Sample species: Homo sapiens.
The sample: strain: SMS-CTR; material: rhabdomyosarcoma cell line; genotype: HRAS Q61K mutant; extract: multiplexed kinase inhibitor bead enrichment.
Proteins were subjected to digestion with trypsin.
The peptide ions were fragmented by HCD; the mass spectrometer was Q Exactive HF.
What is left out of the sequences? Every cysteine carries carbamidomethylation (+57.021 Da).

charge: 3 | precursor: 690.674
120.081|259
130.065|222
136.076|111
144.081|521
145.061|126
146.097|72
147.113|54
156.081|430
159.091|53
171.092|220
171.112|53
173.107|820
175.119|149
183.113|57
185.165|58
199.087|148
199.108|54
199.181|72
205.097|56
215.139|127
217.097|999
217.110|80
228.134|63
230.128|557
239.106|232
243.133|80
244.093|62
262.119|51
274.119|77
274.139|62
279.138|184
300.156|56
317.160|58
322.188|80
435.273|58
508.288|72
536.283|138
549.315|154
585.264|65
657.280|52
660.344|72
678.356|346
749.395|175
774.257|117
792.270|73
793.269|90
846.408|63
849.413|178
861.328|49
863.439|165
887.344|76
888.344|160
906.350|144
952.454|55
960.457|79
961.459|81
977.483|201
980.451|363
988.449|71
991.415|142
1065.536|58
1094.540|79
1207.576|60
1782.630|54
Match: LGEVHPSEMINNAENLFR
Match confidence: firm
Calculated mass: 2069.0000 Da
Explained intensity: 29%
Cleavages seen: 13 of 17
Source protein: DNA-dependent protein kinase catalytic subunit (PRKDC, P78527)
Neutral mass: 2069.000 Da
Termini: one end was not made by the enzyme
Order not shown by the fragments: L1-G2, V4-H5, P6-E8
Marked peaks: y1 +R 175.12; y2 +F 322.19; y3 +L 435.27; y4 +N 549.32; y5 +E 678.36; y6 +A 749.40; y7 +N 863.44; y8 +N 977.48; b2 +LG 171.11; b3 +E 300.16; b5 +VH 536.28; b8 +PSE 849.41; b9 +M 980.45; b11 +IN 1207.58; y5-18 660.34; y7-17 846.41; y8-17 960.46; a5 508.29; a9 952.45; immonium F 120.08; y8-17 iso1 961.46